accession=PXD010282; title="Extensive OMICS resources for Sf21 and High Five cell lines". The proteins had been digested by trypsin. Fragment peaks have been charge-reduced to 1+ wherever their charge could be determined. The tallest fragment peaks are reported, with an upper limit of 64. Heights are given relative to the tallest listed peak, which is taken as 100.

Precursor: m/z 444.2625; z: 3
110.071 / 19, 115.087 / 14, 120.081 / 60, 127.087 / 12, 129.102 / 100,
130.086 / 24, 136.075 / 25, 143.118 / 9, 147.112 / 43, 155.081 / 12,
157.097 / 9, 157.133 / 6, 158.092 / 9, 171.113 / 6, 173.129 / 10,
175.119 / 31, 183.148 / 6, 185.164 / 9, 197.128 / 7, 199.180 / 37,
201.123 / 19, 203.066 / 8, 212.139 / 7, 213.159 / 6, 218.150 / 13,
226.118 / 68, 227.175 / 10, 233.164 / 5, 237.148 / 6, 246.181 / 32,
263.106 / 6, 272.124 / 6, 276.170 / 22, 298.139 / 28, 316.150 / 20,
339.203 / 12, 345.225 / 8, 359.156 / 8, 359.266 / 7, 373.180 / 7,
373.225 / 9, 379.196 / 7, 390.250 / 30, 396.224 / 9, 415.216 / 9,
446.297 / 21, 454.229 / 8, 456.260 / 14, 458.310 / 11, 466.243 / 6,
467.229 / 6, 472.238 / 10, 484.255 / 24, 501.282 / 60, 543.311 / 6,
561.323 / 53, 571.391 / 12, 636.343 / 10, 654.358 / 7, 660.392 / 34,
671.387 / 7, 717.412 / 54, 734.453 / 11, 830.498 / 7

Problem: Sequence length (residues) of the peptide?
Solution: Its length is 12 residues.

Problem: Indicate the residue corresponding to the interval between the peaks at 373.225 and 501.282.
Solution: It works out to 128.057, which fits glutamine (Q) (residue mass 128.059).

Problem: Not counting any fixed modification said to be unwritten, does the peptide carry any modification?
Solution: Modifications to report: none.

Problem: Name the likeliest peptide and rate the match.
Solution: KFPQLGVDSLVK (99%)

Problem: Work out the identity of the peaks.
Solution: y1 147.112, y2 246.181, y3 359.266, y4 446.297, y5 561.323, y6 660.392, y7 717.412, y8 830.498, b2 276.170, b3 373.225, b4 501.282, b6 671.387, y1-H2O 129.102, y1-NH3 130.086, b4-NH3 484.255, b6-NH3 654.358, a3 345.225, LG-CO internal 143.118, GV internal 157.097, LG internal 171.113, SL-CO internal 173.129, LV-CO internal 185.164, SL internal 201.123, DS internal 203.066, LV internal 213.159, PQ internal 226.118, GVD internal 272.124, DSL-H2O internal 298.139, DSL internal 316.150, PQL internal 339.203, GVDS internal 359.156, PQLG internal 396.224, VDSL internal 415.216, immonium F 120.081

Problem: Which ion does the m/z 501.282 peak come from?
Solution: m/z 501.282 is b4: the first 4 residues (KFPQ), charge 1+.

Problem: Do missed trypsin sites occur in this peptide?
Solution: Yes, 1: after K1.